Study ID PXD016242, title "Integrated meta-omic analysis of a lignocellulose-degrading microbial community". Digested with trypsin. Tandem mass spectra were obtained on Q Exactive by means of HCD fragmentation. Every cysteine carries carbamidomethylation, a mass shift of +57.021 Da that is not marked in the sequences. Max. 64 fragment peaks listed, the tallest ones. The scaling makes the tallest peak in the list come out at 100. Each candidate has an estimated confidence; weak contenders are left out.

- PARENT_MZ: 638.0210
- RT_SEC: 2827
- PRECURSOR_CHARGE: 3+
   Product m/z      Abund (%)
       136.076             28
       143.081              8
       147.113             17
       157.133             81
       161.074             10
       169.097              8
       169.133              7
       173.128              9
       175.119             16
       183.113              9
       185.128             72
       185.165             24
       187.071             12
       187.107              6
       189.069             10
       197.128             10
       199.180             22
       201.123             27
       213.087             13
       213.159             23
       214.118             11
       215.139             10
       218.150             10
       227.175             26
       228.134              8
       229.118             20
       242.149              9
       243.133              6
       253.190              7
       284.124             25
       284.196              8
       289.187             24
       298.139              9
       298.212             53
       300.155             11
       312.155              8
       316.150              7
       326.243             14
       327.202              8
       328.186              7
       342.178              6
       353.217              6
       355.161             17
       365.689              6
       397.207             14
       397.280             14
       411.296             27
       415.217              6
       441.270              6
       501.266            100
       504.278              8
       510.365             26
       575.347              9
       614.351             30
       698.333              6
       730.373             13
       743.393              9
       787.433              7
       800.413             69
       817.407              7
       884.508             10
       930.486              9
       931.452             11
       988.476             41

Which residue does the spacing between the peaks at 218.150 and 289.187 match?
It works out to 71.037, which fits alanine (A) (residue mass 71.037).

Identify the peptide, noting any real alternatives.
AIIIVLDSVGMGELPDAAK (confidence 99%)

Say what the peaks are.
* 147.113 = y1
* 218.150 = y2
* 289.187 = y3
* 501.266 = y5
* 614.351 = y6
* 743.393 = y7
* 800.413 = y8
* 931.452 = y9
* 988.476 = y10
* 185.128 = b2
* 298.212 = b3
* 411.296 = b4
* 510.365 = b5
* 201.123 = y2-NH3
* 157.133 = a2
* 143.081 = internal AA
* 161.074 = internal GM-CO
* 169.097 = internal SV-H2O
* 185.165 = internal IV-CO
* 187.071 = internal GE
* 187.107 = internal SV
* 189.069 = internal GM
* 199.180 = internal II-CO
* 213.087 = internal PD
* 213.159 = internal IV
* 215.139 = internal EL-CO
* 227.175 = internal II
* 229.118 = internal LD
* 243.133 = internal EL
* 284.124 = internal PDA
* 298.139 = internal LDS-H2O
* 300.155 = internal GEL
* 316.150 = internal LDS
* 326.243 = internal IIV
* 328.186 = internal VLD
* 355.161 = internal PDAA
* 397.207 = internal GELP
* 415.217 = internal VLDS
* 441.270 = internal IVLD

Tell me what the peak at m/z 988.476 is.
The signal at m/z 988.476 corresponds to y10, namely the last 10 residues (GMGELPDAAK), charge 1+.

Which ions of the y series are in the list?
y1, y2, y3, y5, y6, y7, y8, y9 and y10.